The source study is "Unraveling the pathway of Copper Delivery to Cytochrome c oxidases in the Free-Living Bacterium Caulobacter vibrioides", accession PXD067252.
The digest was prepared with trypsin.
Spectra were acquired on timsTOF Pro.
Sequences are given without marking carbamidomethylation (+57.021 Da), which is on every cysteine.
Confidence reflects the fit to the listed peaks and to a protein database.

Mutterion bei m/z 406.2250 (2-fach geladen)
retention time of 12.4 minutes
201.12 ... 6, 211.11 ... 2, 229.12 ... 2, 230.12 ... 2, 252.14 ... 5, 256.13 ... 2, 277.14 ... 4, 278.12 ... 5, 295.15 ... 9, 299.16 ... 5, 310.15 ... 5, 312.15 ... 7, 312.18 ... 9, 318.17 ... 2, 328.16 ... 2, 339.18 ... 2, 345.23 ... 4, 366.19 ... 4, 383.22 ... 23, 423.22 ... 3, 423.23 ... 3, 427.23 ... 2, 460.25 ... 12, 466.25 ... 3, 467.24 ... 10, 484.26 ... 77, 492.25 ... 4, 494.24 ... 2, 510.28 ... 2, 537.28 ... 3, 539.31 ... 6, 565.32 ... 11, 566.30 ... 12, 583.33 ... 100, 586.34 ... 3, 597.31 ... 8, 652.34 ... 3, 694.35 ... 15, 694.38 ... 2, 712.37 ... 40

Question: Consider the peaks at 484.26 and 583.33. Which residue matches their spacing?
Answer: Difference 99.07, in line with valine (V) (residue mass 99.07).

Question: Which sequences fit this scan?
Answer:
#1 VEVTAHR: 99%

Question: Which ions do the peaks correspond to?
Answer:
y2: 312.18
y3: 383.22
y4: 484.26
y5: 583.33
y6: 712.37
b2: 229.12
y2-NH3: 295.15
y3-NH3: 366.19
y4-H2O: 466.25
y4-NH3: 467.24
y5-H2O: 565.32
y5-NH3: 566.30
b2-H2O: 211.11
a2: 201.12
int TAH: 310.15

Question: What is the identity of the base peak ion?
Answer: m/z 583.33 is labelled y5, which refers to the last 5 residues (VTAHR), charge 1+.

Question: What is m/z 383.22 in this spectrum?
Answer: The ion at m/z 383.22 is y3, corresponding to the last 3 residues (AHR), charge 1+.